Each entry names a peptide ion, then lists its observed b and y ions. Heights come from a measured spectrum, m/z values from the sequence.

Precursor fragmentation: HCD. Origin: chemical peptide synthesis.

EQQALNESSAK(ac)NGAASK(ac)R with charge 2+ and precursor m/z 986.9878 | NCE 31
175.12, 0.13 y1
258.11, 0.12 b2
432.26, 0.16 y3
457.20, 0.14 b4
503.29, 0.30 y4
631.35, 0.37 y6
745.40, 0.44 y7
915.50, 0.49 y8
986.54, 0.65 y9
1073.57, 0.58 y10
1160.60, 0.88 y11
1289.64, 0.66 y12
1403.69, 1.00 y13
1516.77, 0.31 y14
1587.81, 0.37 y15

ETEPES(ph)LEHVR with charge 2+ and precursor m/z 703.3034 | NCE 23
175.12, 0.07 y1
231.10, 0.03 b2
274.19, 0.06 y2
360.14, 0.08 b3
411.25, 0.10 y3
523.74, 1.00 y8++
540.29, 0.07 y4
588.26, 0.09 y9++
638.78, 0.05 y10++
653.37, 0.03 y5
820.37, 0.04 y6
1046.47, 0.30 y8

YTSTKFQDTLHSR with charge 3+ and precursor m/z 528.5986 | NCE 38
175.12, 0.22 y1
200.11, 0.15 y3++
256.65, 0.03 y4++
262.15, 0.31 y2
265.12, 0.14 b2
307.17, 0.04 y5++
364.69, 0.01 y6++
399.21, 0.53 y3
428.72, 0.01 y7++
502.25, 0.10 y8++
512.29, 0.25 y4
566.30, 0.32 y9++
613.34, 0.57 y5
616.82, 0.11 y10++
660.34, 0.16 y11++
710.86, 0.13 y12++
728.37, 0.47 y6
856.42, 0.67 b7
1003.50, 1.00 y8
1131.59, 0.12 y9
1232.64, 0.03 y10

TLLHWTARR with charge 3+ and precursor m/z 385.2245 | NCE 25
175.12, 0.03 y1
215.14, 0.10 b2
345.20, 0.07 y5++
413.73, 0.31 y6++
470.27, 1.00 y7++
503.30, 0.01 y4
526.81, 0.13 y8++
689.38, 0.02 y5